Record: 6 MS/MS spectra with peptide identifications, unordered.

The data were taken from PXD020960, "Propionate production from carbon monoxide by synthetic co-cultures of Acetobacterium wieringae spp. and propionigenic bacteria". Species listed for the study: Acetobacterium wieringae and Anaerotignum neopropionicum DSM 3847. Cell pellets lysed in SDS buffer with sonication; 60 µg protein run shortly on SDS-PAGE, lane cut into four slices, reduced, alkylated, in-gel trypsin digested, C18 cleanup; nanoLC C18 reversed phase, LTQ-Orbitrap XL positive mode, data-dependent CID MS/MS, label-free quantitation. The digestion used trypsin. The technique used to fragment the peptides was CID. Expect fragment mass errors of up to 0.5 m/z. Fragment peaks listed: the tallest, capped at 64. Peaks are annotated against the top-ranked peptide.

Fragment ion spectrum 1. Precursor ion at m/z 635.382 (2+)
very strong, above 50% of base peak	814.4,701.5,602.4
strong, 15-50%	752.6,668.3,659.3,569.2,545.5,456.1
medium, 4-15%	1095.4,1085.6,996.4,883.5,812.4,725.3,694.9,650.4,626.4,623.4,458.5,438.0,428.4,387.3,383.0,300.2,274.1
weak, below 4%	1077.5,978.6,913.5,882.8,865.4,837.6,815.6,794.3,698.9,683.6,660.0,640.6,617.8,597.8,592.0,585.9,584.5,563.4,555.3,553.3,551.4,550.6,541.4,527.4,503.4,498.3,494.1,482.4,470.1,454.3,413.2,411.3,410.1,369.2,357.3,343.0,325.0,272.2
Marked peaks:
m/z 274.1: y2 +VR
m/z 387.3: y3 +I
m/z 458.5: y4 +A
m/z 545.5: y5 +S
m/z 602.4: y6 +G
m/z 701.5: y7 +V
m/z 814.4: y8 +I
m/z 913.5: y9 +V
m/z 1085.6: y11 +DG
m/z 300.2: b3 +LAD
m/z 456.1: b5 +GV
m/z 569.2: b6 +I
m/z 668.3: b7 +V
m/z 725.3: b8 +G
m/z 812.4: b9 +S
m/z 883.5: b10 +A
m/z 996.4: b11 +I
m/z 369.2: y3-H2O
m/z 650.4: b7-H2O
m/z 865.4: b10-H2O
m/z 978.6: b11-H2O
m/z 1077.5: b12-H2O
m/z 272.2: a3
m/z 428.4: a5
m/z 626.4: p-H2O++
m/z 815.6: y8 13C
Ranked matches:
1. LADGVIVGSAIVR | confident
Formula: C56H100N16O17 | Source protein: Tryptophan synthase alpha chain (trpA, A0ABY6HCB2) | Protein's organism: Acetobacterium wieringae | Observed mass: 1268.749 Da

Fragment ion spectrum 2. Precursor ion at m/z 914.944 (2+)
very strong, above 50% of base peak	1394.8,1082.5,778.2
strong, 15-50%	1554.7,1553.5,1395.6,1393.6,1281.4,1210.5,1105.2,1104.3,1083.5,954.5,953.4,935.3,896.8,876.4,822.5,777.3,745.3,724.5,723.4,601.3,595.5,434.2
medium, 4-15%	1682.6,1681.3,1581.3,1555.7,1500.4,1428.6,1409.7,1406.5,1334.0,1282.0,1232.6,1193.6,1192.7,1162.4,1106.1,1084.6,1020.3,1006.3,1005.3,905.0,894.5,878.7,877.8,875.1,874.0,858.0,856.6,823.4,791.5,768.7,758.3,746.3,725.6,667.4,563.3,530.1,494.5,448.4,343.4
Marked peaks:
m/z 448.4: y4
m/z 563.3: y5 +D
m/z 791.5: y7 +DL
m/z 935.3: y9 +GS
m/z 1082.5: y10 +F
m/z 1210.5: y11 +Q
m/z 1281.4: y12 +A
m/z 1428.6: y13 +F
m/z 758.3: y14++ +S
m/z 894.5: b8
m/z 1682.6: b16
m/z 530.1: b5-H2O
m/z 601.3: b6-H2O
m/z 876.4: b8-H2O
m/z 1020.3: b10-H2O
m/z 1083.5: y10 13C
Ranked matches:
1. ELASFAQFGSDLDEATK | fairly confident
Formula: C80H121N19O30 | Source protein: ATP synthase subunit alpha (atpA_2, A0A1F2PFK5) | Protein's organism: Acetobacterium wieringae | Observed mass: 1827.873 Da

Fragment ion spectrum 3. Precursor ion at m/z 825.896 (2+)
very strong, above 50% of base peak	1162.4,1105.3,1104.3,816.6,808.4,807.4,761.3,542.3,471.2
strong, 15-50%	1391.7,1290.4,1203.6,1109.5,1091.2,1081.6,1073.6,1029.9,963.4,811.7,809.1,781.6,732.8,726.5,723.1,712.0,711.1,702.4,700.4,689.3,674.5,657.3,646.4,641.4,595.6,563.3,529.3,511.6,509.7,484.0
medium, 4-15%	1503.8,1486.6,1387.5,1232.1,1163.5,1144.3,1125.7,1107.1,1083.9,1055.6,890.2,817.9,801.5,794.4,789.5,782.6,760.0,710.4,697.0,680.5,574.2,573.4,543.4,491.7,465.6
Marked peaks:
m/z 471.2: y4
m/z 542.3: y5 +A
m/z 689.3: y6 +F
m/z 1104.3: y11
m/z 1203.6: y12 +V
m/z 1290.4: y13 +S
m/z 1391.7: y14 +T
m/z 1109.5: b12
m/z 529.3: b6-H2O
m/z 1162.4: b13-H2O
m/z 1486.6: b16-H2O
m/z 816.6: p-H2O++
m/z 543.4: y5 13C
m/z 1163.5: b13-H2O 13C
Ranked matches:
1. GMATSVGDEGGFAPNLK | fairly confident
Formula: C70H111N19O25S | Source protein: Enolase (eno, A0A1F2PII7) | Protein's organism: Acetobacterium wieringae | Observed mass: 1649.777 Da

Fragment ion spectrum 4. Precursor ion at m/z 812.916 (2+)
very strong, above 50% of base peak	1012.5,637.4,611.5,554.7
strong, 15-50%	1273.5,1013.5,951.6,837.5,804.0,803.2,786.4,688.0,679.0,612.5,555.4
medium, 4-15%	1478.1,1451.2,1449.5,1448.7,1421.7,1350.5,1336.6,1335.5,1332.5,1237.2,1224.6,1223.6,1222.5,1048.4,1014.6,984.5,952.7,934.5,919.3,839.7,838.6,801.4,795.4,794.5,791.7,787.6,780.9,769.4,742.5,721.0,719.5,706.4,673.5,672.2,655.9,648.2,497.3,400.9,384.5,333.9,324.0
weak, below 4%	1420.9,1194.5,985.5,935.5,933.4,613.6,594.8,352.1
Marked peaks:
m/z 648.2: y5
m/z 719.5: y6 +A
m/z 919.3: y8 +IS
m/z 1048.4: y9 +E
m/z 1273.5: y11 +PQ
m/z 637.4: y11++
m/z 688.0: y12++ +T
m/z 769.4: y13++ +Y
m/z 352.1: b3 +SYT
m/z 706.4: b6 +PQE
m/z 1350.5: b12
m/z 679.0: y12-H2O++
m/z 801.4: b7-H2O
m/z 1332.5: b12-H2O
Ranked matches:
1. SYTPQEISAM(ox)ILQK | confident
Formula: C71H117N17O24S | Observed mass: 1623.817 Da

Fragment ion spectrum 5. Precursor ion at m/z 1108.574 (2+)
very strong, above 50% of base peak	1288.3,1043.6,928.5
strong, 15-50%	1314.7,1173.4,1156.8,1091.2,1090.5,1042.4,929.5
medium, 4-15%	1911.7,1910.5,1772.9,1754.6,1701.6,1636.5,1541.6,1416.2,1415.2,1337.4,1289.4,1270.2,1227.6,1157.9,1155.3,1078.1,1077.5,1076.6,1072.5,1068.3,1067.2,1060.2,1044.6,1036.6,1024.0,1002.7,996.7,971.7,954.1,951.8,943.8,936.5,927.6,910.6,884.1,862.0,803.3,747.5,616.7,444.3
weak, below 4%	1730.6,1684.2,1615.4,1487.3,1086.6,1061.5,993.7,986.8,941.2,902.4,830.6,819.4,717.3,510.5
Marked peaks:
m/z 444.3: y4
m/z 717.3: y7 +TTA
m/z 928.5: y9 +PN
m/z 1043.6: y10 +D
m/z 1156.8: y11 +L
m/z 1227.6: y12 +A
m/z 1314.7: y13 +S
m/z 1002.7: y19++
m/z 902.4: b8
m/z 1173.4: b11 +SAL
m/z 1288.3: b12 +D
m/z 1701.6: b16
m/z 1772.9: b17 +A
m/z 910.6: y9-H2O
m/z 1042.4: b10-H2O
m/z 1155.3: b11-H2O
m/z 929.5: y9 13C
m/z 1044.6: y10 13C
m/z 1157.9: y11 13C
m/z 1289.4: b12 13C
Ranked matches:
1. VLLC(cam)DEATSALDPNTTAGVLR | confident
Formula: C93H158N26O34S | Source protein: Methionine import ATP-binding protein MetN (metN_1, A0A136WHD5) | Protein's organism: Anaerotignum neopropionicum | Observed mass: 2215.133 Da

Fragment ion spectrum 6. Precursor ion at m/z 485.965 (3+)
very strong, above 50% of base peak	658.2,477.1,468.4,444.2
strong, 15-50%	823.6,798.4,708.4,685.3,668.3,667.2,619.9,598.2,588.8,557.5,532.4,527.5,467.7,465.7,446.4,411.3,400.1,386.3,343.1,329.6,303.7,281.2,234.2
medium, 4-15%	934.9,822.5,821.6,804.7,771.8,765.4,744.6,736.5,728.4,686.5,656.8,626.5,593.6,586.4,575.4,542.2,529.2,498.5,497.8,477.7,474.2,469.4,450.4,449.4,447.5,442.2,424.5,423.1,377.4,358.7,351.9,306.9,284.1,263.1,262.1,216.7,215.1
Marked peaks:
m/z 343.1: y3 +VPK
m/z 444.2: y4 +T
m/z 658.2: y6 +TI
m/z 329.6: y6++
m/z 386.3: y7++ +L
m/z 529.2: b5
m/z 586.4: b6 +G
m/z 685.3: b7 +V
m/z 798.4: b8 +L
m/z 450.4: b9++ +T
m/z 686.5: b7 13C
Ranked matches:
1. AKLTDGVLTITVPK | fairly confident
Formula: C66H118N16O20 | Observed mass: 1454.873 Da